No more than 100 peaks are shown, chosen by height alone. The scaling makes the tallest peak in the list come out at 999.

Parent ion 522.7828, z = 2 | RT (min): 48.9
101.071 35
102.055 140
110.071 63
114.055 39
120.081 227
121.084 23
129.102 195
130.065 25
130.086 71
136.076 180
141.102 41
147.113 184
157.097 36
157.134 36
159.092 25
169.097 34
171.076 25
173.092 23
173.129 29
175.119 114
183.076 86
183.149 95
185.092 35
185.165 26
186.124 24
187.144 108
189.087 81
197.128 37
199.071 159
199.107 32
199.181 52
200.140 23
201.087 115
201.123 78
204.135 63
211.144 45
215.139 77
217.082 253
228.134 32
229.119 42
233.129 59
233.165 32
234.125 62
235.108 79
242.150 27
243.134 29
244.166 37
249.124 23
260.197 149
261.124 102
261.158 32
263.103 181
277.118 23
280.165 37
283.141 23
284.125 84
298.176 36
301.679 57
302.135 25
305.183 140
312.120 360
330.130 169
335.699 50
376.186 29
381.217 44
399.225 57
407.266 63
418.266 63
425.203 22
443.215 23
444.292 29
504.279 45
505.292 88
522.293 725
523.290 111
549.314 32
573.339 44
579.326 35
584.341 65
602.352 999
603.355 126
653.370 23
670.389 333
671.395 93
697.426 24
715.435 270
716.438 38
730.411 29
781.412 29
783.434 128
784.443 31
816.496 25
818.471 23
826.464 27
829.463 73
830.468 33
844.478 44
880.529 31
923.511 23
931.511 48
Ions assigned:
m/z 147.113: y1
m/z 204.135: y2
m/z 305.183: y3
m/z 418.266: y4
m/z 602.352: y6
m/z 301.679: y6(2+)
m/z 715.435: y7
m/z 844.478: y8
m/z 931.511: y9
m/z 114.055: b1
m/z 201.087: b2
m/z 330.130: b3
m/z 443.215: b4
m/z 129.102: y1-H2O
m/z 130.086: y1-NH3
m/z 186.124: y2-H2O
m/z 584.341: y6-H2O
m/z 697.426: y7-H2O
m/z 826.464: y8-H2O
m/z 183.076: b2-H2O
m/z 312.120: b3-H2O
m/z 425.203: b4-H2O
m/z 173.092: a2
m/z 302.135: a3
m/z 280.165: int(LPS-H2O)
m/z 298.176: int(LPS)
m/z 399.225: int(PSLT)
m/z 102.055: immonium E
m/z 603.355: y6 13C
m/z 716.438: y7 13C
Proposed peptides:
1. [Acetyl]-ASELPSLTGK, almost certain, 99%
Modifications: acetylation on the N-terminus
Monoisotopic mass: 1043.5499 Da
Intensity explained: 41%
Cleavages seen: 8 of 9
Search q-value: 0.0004

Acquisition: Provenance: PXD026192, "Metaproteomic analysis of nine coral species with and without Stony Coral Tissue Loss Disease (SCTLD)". Sample conditions: organism: Meandrina meandrites; material: coral nubbin (tissue with skeleton). The proteins had been digested by trypsin. The experiment used Orbitrap Fusion Lumos as its mass spectrometer.